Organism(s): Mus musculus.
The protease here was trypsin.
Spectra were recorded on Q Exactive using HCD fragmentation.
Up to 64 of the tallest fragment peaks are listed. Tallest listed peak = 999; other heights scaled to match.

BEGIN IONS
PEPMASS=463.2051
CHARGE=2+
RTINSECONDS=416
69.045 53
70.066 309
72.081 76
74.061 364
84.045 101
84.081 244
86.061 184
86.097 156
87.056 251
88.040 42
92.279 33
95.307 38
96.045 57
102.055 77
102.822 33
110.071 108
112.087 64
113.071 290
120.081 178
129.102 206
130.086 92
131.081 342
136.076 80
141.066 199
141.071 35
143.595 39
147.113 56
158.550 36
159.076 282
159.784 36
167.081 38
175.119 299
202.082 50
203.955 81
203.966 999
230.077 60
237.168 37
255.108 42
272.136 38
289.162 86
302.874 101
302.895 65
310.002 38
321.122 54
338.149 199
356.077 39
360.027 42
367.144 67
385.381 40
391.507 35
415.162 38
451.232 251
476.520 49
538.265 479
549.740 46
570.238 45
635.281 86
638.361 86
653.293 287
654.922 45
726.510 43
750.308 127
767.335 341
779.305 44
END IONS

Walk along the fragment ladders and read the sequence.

The neutral mass calculated from the precursor m/z 463.2051 and charge 2+ is 924.396 Da.

The y series is read from the C-terminus and starts from water plus a proton (19.018):
y1 175.119: +156.101 = R
y2 338.149: +163.030 = M(+31.99)
y3 451.232: +113.083 = L/I
y4 538.265: +87.033 = S
y5 653.293: +115.028 = D
y6 767.335: +114.042 = N
From the last y ion to the intact peptide (MH+): 158.07 = a gap that may be A + S, or G + T (this step gives no order)

That gives <158.07>NDSLM[+31.9898]R; these steps do not settle the rest. L is written for L/I.

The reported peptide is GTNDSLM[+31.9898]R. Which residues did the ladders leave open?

GT accounts for the 158.07 gap (calc. 158.069).
Its calculated mass is 924.397 Da, and the precursor gives 924.396.

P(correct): 90%
Assigned peaks: 74.06 [immonium T], 86.10 [immonium L/I], 87.06 [immonium N], 88.04 [immonium D], 112.09 [immonium R-NH3], 131.08 [a(2)+], 141.07 [b(2)-H2O+], 159.08 [b(2)+], 175.12 [y(1)+], 255.11 [b(3)-H2O+], 321.12 [y(2)-NH3+], 338.15 [y(2)+], 451.23 [y(3)+], 538.27 [y(4)+], 635.28 [y(5)-H2O+], 653.29 [y(5)+], 750.31 [y(6)-NH3+], 767.34 [y(6)+]